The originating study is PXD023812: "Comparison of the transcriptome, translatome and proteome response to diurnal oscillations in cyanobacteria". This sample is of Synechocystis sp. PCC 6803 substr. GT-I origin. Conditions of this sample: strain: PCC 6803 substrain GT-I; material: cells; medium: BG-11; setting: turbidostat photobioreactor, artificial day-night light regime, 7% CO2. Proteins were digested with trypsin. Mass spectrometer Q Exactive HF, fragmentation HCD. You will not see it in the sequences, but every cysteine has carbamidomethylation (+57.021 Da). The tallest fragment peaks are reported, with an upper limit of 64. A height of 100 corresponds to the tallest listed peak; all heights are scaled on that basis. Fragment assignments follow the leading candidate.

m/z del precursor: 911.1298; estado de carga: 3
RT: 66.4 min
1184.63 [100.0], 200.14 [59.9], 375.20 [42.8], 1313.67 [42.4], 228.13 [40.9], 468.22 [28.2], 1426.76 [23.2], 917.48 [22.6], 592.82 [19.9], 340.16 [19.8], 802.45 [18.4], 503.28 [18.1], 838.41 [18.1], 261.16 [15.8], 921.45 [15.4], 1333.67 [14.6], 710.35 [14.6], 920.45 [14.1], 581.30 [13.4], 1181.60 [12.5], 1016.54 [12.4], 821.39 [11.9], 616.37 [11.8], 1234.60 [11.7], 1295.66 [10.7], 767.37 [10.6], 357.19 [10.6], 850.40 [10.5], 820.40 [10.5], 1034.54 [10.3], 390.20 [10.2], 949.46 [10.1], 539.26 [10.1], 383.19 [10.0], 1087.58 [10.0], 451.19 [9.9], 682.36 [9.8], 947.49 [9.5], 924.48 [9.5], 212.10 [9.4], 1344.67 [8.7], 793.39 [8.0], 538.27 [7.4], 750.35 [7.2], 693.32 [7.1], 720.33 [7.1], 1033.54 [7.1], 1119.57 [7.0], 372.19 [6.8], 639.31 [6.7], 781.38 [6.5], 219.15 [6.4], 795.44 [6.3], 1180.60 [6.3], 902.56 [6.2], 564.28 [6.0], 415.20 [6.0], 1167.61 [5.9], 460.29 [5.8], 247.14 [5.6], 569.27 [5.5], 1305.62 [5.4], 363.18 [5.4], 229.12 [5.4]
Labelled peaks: 200.14 [a(2)], 212.10 [int PN], 228.13 [b(2)], 261.16 [y(2)], 340.16 [int PNQ], 357.19 [b(3)-H2O], 372.19 [y(3)-H2O], 375.20 [b(3)], 383.19 [int PAVD], 390.20 [y(3)], 415.20 [int DWL], 468.22 [int PNQQ], 503.28 [y(4)], 538.27 [b(4)], 569.27 [int PAVDW], 581.30 [int PNQQI], 592.82 [y(10) 2+], 616.37 [y(5)], 639.31 [b(5)], 682.36 [int PAVDWL], 710.35 [int PNQQIE], 750.35 [b(7)-NH3], 767.37 [b(7)], 802.45 [y(6)], 820.40 [b(8)-H2O], 821.39 [b(8)-NH3], 838.41 [b(8)], 917.48 [y(7)], 947.49 [y(16) 2+], 1016.54 [y(8)], 1087.58 [y(9)], 1167.61 [y(10)-NH3], 1184.63 [y(10)], 1295.66 [y(11)-H2O], 1305.62 [b(12)], 1313.67 [y(11)], 1426.76 [y(12)]
Peptide candidates:
  NIFYTGAAPNQQIEPAVDWLLENK [99%]
Mods: none; Elemental formula: C125H187N31O38; Theoretical neutral mass: 2730.3653 Da; Mass error: +0.8 ppm; Cleavages seen: 17 of 23; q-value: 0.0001; From protein: Negative aliphatic amidase regulator (amiC, P74390); Taxon: Synechocystis sp.; Neutral mass: 2730.368 Da; Residues the ladder does not order: N1-I2, G6-A7, P9-Q12, N23-K24
Apparently also in the isolation window: FVAGIVDGIVGMAVDETK (2+, m/z 910.98): 247.14 [b(2)], 850.40 [y(8)], 949.46 [y(9)], 1119.57 [y(11)], 1234.60 [y(12)], 1333.67 [y(13)]